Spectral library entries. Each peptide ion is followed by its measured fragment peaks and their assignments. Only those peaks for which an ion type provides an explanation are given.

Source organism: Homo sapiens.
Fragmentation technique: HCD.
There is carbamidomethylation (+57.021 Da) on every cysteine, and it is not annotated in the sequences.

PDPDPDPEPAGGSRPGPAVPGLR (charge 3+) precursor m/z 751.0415
(175.119,2%) = y1
(185.092,22%) = a2
(213.087,74%) = b2
(227.103,3%) = internal PE
(310.139,2%) = b3
(328.114,10%) = internal DPD
(407.156,2%) = b4-H2O
(425.167,47%) = b4
(425.250,1%) = y4-NH3
(439.182,2%) = internal PDPE
(442.278,1%) = y4
(610.847,3%) = y13(2+)
(637.247,12%) = b6
(647.997,6%) = y20(3+)
(651.260,2%) = internal PDPDPE
(680.348,65%) = y21(3+)
(694.892,28%) = y15(2+)
(718.691,12%) = y22(3+)
(745.037,1%) = precursor-H2O(3+)
(745.372,2%) = precursor-NH3(3+)
(759.414,2%) = y16(2+)
(799.432,1%) = y17-NH3(2+)
(807.939,100%) = y17(2+)
(863.342,2%) = b8
(863.510,2%) = y9
(865.452,7%) = y18(2+)
(913.979,75%) = y19(2+)
(971.492,7%) = y20(2+)
(1020.019,21%) = y21(2+)
(1077.532,3%) = y22(2+)
Assignment confidence: very strong, 99%